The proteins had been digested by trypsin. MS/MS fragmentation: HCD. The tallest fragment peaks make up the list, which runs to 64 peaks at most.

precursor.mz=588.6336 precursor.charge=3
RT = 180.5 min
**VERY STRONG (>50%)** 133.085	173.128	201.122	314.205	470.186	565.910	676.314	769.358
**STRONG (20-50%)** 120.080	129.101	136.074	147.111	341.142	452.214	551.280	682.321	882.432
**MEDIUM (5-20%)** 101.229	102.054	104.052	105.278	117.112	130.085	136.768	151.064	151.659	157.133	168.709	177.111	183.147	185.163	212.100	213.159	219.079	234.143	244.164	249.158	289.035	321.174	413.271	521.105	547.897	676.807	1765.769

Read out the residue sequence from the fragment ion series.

For precursor m/z 588.6336 and charge 3+: neutral mass 1762.879 Da.

The y-ion series, read from the C-terminus, with a start of 19.018 (water plus a proton):
y1 147.111: +128.093 = K
y2 234.143: +87.032 = S
y3 321.174: +87.031 = S
y4 452.214: +131.040 = M
y5 551.280: +99.066 = V
y6 682.321: +131.041 = M
y7 769.358: +87.037 = S
y8 882.432: +113.074 = L/I
MH+ - last y ion: 881.45 = a gap (residues unknown)

b series, read from the N-terminus, beginning at a proton (1.007):
b2 201.122: +200.115 = maybe L/I + S, or T + V; order not shown
b3 314.205: +113.083 = L/I
b4 413.271: +99.066 = V

Joining the ladders at b 413.271 and y 882.432: 469.19 = a gap (residues unknown)

From these steps alone: [gap 200.115]LV[gap 469.19]LSMVMSSK. Mass does not tell L from I, so L stands for either.

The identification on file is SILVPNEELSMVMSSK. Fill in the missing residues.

200.115 = SI (calculated 200.116)
469.19 = PNEE (calculated 469.181)
Its calculated mass is 1762.885 Da, and the precursor gives 1762.879.

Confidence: 99%
Fragment matches: 147.111 -> y1 | 234.143 -> y2 | 321.174 -> y3 | 452.214 -> y4 | 551.280 -> y5 | 682.321 -> y6 | 769.358 -> y7 | 882.432 -> y8 | 676.314 -> y12^2 | 201.122 -> b2 | 314.205 -> b3 | 413.271 -> b4 | 129.101 -> y1-H2O | 130.085 -> y1-NH3 | 173.128 -> a2 | 185.163 -> LV-CO internal | 212.100 -> PN internal | 213.159 -> LV internal | 219.079 -> SM internal | 341.142 -> PNE internal | 470.186 -> PNEE internal | 102.054 -> E immonium | 104.052 -> M immonium